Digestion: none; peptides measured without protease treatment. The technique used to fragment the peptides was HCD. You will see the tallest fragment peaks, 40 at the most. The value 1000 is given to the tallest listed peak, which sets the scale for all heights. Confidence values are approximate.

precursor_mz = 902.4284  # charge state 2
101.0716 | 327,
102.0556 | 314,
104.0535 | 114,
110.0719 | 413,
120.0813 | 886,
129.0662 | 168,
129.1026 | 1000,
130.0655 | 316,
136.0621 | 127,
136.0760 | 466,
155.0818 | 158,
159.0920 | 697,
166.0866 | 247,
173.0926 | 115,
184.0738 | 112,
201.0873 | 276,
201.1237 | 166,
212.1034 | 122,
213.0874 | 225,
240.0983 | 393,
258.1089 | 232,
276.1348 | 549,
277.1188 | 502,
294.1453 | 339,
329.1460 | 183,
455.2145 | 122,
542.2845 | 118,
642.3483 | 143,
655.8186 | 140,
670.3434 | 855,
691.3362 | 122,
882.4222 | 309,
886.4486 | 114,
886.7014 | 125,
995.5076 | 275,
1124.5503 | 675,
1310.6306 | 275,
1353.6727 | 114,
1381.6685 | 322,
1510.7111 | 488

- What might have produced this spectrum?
  ARQWQPDIEWAEQF, 0.99

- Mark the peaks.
  101.0716  Q immonium
102.0556  E immonium
120.0813  F immonium
159.0920  W immonium
166.0866  y1
173.0926  AE-CO internal
201.0873  AE internal
213.0874  PD internal
240.0983  EQ-H2O internal
258.1089  EQ internal
276.1348  y2-H2O
277.1188  y2-NH3
294.1453  y2
329.1460  AEQ internal
455.2145  PDIE internal
542.2845  b4
642.3483  a5
655.8186  b10²⁺
670.3434  b5
691.3362  b11²⁺
882.4222  b7
995.5076  b8
1124.5503  b9
1310.6306  b10
1353.6727  a11
1381.6685  b11
1510.7111  b12

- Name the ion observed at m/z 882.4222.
  Peak at m/z 882.4222, assigned b7: the first 7 residues (ARQWQPD), charge 1+.

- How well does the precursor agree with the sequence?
  The mass error is +2.6 ppm, as the calculated m/z is 902.4261.